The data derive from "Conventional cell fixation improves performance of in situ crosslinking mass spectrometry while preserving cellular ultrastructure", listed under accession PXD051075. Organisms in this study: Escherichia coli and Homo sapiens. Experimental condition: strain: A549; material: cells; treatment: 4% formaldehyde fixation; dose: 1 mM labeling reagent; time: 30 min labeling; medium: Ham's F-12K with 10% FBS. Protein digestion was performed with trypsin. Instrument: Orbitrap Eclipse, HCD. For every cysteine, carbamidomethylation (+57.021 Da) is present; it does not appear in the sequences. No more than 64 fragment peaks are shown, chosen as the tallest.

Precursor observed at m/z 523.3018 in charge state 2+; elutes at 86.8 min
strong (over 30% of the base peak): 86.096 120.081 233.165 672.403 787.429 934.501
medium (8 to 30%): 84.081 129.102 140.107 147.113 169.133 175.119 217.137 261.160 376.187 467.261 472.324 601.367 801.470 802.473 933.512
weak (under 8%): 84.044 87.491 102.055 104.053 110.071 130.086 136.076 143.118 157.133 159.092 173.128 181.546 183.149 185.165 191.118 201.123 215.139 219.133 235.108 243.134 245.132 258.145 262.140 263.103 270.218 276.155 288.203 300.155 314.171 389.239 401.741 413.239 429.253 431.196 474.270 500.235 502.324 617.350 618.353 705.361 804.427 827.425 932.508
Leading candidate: IMK(+56.03)DILEK 75%
Observed mass: 1044.589 Da
Peaks accounted for:
147.113  y1 +K
276.155  y2 +E
389.239  y3 +L
502.324  y4 +I
617.350  y5 +D
801.470  y6 +K(+56.03)
932.508  y7 +M
245.132  b2 +IM
429.253  b3 +K(+56.03)
129.102  y1-H2O
130.086  y1-NH3
258.145  y2-H2O
217.137  a2
413.239  int(K(+56.03)DI)
431.196  int(MK(+56.03)D)
84.044  immonium E-H2O
84.081  immonium K-NH3
86.096  immonium L/I
102.055  immonium E
104.053  immonium M